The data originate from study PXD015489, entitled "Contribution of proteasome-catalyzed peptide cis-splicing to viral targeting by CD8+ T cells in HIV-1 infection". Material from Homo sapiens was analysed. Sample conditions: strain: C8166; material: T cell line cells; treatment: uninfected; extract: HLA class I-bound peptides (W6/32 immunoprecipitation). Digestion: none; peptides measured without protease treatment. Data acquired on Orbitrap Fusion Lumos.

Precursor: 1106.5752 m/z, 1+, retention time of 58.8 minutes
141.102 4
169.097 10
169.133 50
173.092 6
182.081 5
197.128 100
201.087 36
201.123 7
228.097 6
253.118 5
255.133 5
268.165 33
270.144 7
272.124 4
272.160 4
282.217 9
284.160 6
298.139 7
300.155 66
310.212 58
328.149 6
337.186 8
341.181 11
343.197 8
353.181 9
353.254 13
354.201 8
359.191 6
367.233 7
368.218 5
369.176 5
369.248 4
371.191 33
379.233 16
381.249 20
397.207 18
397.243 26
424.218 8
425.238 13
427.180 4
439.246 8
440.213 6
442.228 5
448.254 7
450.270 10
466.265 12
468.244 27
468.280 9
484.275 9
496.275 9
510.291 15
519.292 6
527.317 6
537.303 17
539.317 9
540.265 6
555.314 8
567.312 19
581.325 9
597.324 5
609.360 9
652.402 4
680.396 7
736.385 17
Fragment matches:
173.092	a2
182.081	y1
201.087	b2
253.118	y2
268.165	internal VAP
272.160	a3
300.155	b3
310.212	internal PVI
343.197	a4
359.191	internal ISSA
367.233	internal VAPV
371.191	b4
381.249	internal APVI
397.207	internal EVAP
397.243	internal PVIS
427.180	y4
468.244	b5
484.275	internal PVISS
539.317	a6
540.265	y5
555.314	internal PVISSA
567.312	b6
652.402	a7
680.396	b7
736.385	y7
Best hit: AEVAPVISSAY - 0.99
Mods: none
Precursor error: +2.2 ppm
Intensity explained: 49%
Bonds covered: 8 of 10
Source protein: Zinc finger protein Helios (IKZF2, Q9UKS7)
Location: 345-355
Taxon: Homo sapiens
Neutral mass: 1105.568 Da
Order taken from the database: A1-E2